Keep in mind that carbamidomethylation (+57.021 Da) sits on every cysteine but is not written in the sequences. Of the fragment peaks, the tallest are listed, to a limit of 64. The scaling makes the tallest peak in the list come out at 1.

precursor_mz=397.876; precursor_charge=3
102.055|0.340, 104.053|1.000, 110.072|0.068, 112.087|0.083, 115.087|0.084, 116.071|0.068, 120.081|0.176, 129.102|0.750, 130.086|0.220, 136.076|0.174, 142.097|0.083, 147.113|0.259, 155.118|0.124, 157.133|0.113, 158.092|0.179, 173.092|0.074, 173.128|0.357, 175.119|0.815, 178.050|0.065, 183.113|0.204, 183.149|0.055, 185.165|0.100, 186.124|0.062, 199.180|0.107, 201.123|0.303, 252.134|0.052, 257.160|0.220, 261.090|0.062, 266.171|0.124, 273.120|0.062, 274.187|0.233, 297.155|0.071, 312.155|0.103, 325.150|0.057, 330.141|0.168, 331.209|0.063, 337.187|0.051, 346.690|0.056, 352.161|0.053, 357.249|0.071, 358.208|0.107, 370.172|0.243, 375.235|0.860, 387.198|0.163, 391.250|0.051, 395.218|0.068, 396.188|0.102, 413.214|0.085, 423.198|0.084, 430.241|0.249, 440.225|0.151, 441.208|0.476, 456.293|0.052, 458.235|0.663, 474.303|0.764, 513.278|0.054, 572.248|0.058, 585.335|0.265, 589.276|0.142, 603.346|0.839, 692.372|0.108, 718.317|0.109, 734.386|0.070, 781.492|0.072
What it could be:
- KGSNAMEVTVR, 99%
Mods: none
Molecular formula: C48H86N16O17S
Intensity explained: 71%
Source protein: Unconventional myosin-Ia (Myo1a, O88329)
Position in protein: 1033-1043
Species: Mus musculus
Order not shown by the fragments: K1-G2, S3-N4
Fragment ions:
102.055|0.340 (immonium E), 104.053|1.000 (immonium M), 110.072|0.068 (unassigned), 112.087|0.083 (immonium R-NH3), 115.087|0.084 (unassigned), 116.071|0.068 (unassigned), 120.081|0.176 (unassigned), 129.102|0.750 (unassigned), 130.086|0.220 (unassigned), 136.076|0.174 (unassigned), 142.097|0.083 (unassigned), 147.113|0.259 (unassigned), 155.118|0.124 (unassigned), 157.133|0.113 (unassigned), 158.092|0.179 (y1-NH3), 173.092|0.074 (unassigned), 173.128|0.357 (internal-VT-CO), 175.119|0.815 (y1), 178.050|0.065 (unassigned), 183.113|0.204 (internal-VT-H2O), 183.149|0.055 (unassigned), 185.165|0.100 (unassigned), 186.124|0.062 (b2), 199.180|0.107 (unassigned), 201.123|0.303 (internal-VT), 252.134|0.052 (unassigned), 257.160|0.220 (y2-NH3), 261.090|0.062 (internal-ME), 266.171|0.124 (unassigned), 273.120|0.062 (internal-SNA), 274.187|0.233 (y2), 297.155|0.071 (unassigned), 312.155|0.103 (unassigned), 325.150|0.057 (unassigned), 330.141|0.168 (internal-GSNA), 331.209|0.063 (unassigned), 337.187|0.051 (unassigned), 346.690|0.056 (unassigned), 352.161|0.053 (unassigned), 357.249|0.071 (unassigned), 358.208|0.107 (y3-NH3), 370.172|0.243 (b4-NH3), 375.235|0.860 (y3), 387.198|0.163 (b4), 391.250|0.051 (unassigned), 395.218|0.068 (unassigned), 396.188|0.102 (unassigned), 413.214|0.085 (unassigned), 423.198|0.084 (unassigned), 430.241|0.249 (a5), 440.225|0.151 (b5-H2O), 441.208|0.476 (b5-NH3), 456.293|0.052 (y4-H2O), 458.235|0.663 (b5), 474.303|0.764 (y4), 513.278|0.054 (unassigned), 572.248|0.058 (b6-NH3), 585.335|0.265 (y5-H2O), 589.276|0.142 (b6), 603.346|0.839 (y5), 692.372|0.108 (unassigned), 718.317|0.109 (b7), 734.386|0.070 (y6), 781.492|0.072 (unassigned)

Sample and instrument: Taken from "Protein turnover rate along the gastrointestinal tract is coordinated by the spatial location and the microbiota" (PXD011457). Derived from Mus musculus. Experimental condition: fraction: SAX fraction pH 11. The protease here was trypsin. Fragmentation method: HCD.